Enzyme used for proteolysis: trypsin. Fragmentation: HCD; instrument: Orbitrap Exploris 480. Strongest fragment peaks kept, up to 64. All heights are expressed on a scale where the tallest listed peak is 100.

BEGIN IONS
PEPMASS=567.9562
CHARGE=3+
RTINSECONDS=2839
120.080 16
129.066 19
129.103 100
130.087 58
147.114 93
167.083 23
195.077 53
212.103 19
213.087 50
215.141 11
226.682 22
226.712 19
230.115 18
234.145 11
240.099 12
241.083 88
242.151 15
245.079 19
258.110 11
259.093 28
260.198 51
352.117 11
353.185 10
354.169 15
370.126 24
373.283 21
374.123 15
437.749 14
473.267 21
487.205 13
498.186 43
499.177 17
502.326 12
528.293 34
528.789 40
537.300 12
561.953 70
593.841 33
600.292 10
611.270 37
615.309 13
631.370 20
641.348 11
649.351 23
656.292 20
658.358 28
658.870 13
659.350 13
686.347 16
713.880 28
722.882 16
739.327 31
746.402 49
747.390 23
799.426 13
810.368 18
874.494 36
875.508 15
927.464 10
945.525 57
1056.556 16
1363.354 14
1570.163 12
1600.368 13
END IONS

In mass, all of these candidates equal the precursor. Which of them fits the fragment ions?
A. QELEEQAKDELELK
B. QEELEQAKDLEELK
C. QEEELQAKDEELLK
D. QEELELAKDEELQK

C, sequence QEEELQAKDEELLK.

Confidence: very strong
What each peak is:
  147.114 y1
  260.198 y2
  373.283 y3
  502.326 y4
  631.370 y5
  746.402 y6
  874.494 y7
  437.749 y7++
  945.525 y8
  473.267 y8++
  537.300 y9++
  593.841 y10++
  658.358 y11++
  722.882 y12++
  258.110 b2
  129.103 y1-H2O
  130.087 y1-NH3
  1056.556 y9-NH3
  528.293 y9-H2O++
  528.789 y9-NH3++
  649.351 y11-H2O++
  713.880 y12-H2O++
  240.099 b2-H2O
  241.083 b2-NH3
  370.126 b3-NH3
  498.186 b4-H2O
  611.270 b5-H2O
  739.327 b6-H2O
  810.368 b7-H2O
  656.292 b11-H2O++
  230.115 a2
  561.953 p-H2O+++
  242.151 int(LQ)
  245.079 int(DE)
  259.093 int(EE)
  374.123 int(DEE)
  487.205 int(DEEL)